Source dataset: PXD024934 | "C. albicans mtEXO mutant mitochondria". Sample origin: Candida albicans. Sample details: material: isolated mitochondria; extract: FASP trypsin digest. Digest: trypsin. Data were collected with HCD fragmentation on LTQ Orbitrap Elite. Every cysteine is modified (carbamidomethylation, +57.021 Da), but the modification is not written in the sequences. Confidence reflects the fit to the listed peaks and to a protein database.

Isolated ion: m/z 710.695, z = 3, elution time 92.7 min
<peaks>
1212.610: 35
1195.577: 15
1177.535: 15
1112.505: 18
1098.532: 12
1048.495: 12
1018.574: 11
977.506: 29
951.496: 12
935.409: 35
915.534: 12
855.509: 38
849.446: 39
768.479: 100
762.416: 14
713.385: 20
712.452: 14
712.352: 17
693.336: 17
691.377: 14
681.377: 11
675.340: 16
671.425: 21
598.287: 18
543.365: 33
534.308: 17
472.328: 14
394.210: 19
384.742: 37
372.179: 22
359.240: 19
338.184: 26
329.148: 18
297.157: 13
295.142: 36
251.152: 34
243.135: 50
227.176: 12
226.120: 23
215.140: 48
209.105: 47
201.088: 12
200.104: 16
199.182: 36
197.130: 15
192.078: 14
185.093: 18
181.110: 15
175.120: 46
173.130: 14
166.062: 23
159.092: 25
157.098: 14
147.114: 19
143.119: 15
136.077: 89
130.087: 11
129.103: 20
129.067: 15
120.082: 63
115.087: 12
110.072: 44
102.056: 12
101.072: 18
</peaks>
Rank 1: IHSPVFSNDDYSPQAIAIR, probability 99%
Mods: none | Intensity explained: 41% | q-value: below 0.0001 | Source protein: Tyrosine specific protein phosphatases domain-containing protein (CAALFM_C500750CA, A0A1D8PN11) | Species: Candida albicans | Observed mass: 2129.063 Da | Residues the ladder does not order: I1-H2, P4-V5, S7-D10, A17-I18
Assignments: y1 175.120; y3 359.240; y4 472.328; y5 543.365; y6 671.425; y7 768.479; y7²⁺ 384.742; y8 855.509; y9 1018.574; b2 251.152; b3 338.184; b5 534.308; b6 681.377; b10 1112.505; internal PQA 297.157; imm Q 101.072; imm H 110.072; imm F 120.082; imm Y 136.077
Probably mixed in: LEEIGQMWEER, charge 2, m/z 710.34; its peaks: b2 243.135; b3 372.179; y7 935.409; y8 1048.495; y9 1177.535